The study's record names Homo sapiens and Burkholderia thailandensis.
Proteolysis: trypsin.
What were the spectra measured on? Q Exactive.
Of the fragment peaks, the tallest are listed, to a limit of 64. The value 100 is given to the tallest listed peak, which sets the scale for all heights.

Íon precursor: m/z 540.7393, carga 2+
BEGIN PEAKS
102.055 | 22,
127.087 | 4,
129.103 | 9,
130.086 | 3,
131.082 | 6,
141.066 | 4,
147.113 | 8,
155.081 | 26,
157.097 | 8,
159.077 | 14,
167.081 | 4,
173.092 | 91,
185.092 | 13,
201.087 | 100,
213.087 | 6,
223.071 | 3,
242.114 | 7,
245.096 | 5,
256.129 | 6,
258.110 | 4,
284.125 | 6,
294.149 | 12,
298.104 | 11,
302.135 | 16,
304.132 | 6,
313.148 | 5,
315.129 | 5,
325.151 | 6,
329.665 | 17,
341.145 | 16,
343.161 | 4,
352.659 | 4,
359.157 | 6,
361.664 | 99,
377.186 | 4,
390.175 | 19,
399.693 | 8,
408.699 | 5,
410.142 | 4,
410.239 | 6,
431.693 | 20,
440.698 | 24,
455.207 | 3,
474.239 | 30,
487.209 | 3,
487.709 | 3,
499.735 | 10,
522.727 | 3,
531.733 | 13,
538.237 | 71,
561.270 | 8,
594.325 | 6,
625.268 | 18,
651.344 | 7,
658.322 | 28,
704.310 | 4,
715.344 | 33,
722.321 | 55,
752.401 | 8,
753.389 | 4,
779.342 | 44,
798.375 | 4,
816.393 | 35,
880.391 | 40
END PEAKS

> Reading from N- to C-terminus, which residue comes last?
K = lysine.

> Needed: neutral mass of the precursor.
The neutral mass is 1079.464 Da, from (m/z − 1.00728) × 2.

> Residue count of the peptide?
Residue count: 10.

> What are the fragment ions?
  147.11 y1 +K
  294.15 y2 +M(ox)
  538.24 y4 +PM(ox)
  625.27 y5 +S
  722.32 y6 +P
  361.66 y6++
  779.34 y7 +G
  390.18 y7++
  880.39 y8 +T
  440.70 y8++
  201.09 b2 +AE
  302.14 b3 +T
  359.16 b4 +G
  129.10 y1-H2O
  130.09 y1-NH3
  377.19 y3-CH4SO
  474.24 y4-CH4SO
  561.27 y5-CH4SO
  304.13 y5-H2O++
  658.32 y6-CH4SO
  704.31 y6-H2O
  329.67 y6-CH4SO++
  352.66 y6-H2O++
  715.34 y7-CH4SO
  816.39 y8-CH4SO
  408.70 y8-CH4SO++
  431.69 y8-H2O++
  284.13 b3-H2O
  341.15 b4-H2O
  173.09 a2
  531.73 precursor-H2O++
  127.09 int(GP-CO)
  131.08 int(TG-CO)
  141.07 int(TG-H2O)
  155.08 int(GP)
  157.10 int(PS-CO)
  159.08 int(TG)
  167.08 int(PS-H2O)
  185.09 int(PS)
  242.11 int(GPS)
  245.10 int(PM(ox))
  256.13 int(TGP)
  343.16 int(TGPS)
  102.06 imm E

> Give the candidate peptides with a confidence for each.
#1 AETGPSPM(ox)M(ox)K (confident)

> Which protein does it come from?
Small ribosomal subunit protein bS6 (rpsF, Q2SWJ9, Burkholderia thailandensis), residues 95 to 104.

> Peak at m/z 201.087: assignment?
m/z: 201.087 | Ion: b2 | Description: the first 2 residues (AE), charge 1+

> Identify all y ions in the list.
y1, y2, y4, y5, y6, y7 and y8.

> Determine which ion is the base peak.
m/z 201.087 is identified as b2, representing the first 2 residues (AE), charge 1+.